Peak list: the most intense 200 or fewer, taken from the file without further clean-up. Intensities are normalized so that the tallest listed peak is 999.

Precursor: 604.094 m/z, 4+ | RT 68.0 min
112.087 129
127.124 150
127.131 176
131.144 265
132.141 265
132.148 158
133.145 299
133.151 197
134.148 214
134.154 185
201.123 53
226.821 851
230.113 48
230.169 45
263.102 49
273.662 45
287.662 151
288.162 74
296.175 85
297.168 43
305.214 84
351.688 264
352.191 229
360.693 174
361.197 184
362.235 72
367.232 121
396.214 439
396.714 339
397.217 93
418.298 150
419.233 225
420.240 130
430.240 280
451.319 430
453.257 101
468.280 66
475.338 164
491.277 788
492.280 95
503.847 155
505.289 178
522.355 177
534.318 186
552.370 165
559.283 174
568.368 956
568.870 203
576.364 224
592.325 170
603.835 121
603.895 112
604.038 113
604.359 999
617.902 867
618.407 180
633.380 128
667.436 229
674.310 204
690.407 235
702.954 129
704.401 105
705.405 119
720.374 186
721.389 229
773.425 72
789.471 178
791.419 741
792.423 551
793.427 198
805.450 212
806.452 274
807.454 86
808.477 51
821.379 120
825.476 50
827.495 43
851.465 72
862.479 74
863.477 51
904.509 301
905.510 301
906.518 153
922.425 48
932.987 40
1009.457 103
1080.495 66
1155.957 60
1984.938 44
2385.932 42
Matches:
1. (tmtpro)-LVK(tmtpro)GEVVASTFDEPASR (prob. 99%)
Modifications: a TMTpro tag on the N-terminus and a TMTpro tag on K3 | Bonds covered: 12 of 16 | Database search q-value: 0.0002 | Stretches of unproven order: V2-K3, P14-R17
Matched peaks: 568.37 b5++, 617.90 b6++, 133.15 reporter, 430.24 y4, 131.14 reporter, 132.14 reporter, 667.44 b7++, 134.15 reporter, 674.31 y6, 568.87 b5++ iso1, 133.15 reporter, 134.15 reporter, 618.41 b6++ iso1, 127.13 reporter, 559.28 y5, 475.34 b3++, 132.15 reporter, 503.85 b4++, 127.12 reporter, 418.30 b1, 702.95 b8++, 112.09 R-NH3 immonium, 821.38 y7, 1009.46 y9, 305.21 intact tag, 1080.50 y10, 922.43 y8

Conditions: Peptides were produced with trypsin as the protease. Note that the instrument was Orbitrap Fusion Lumos.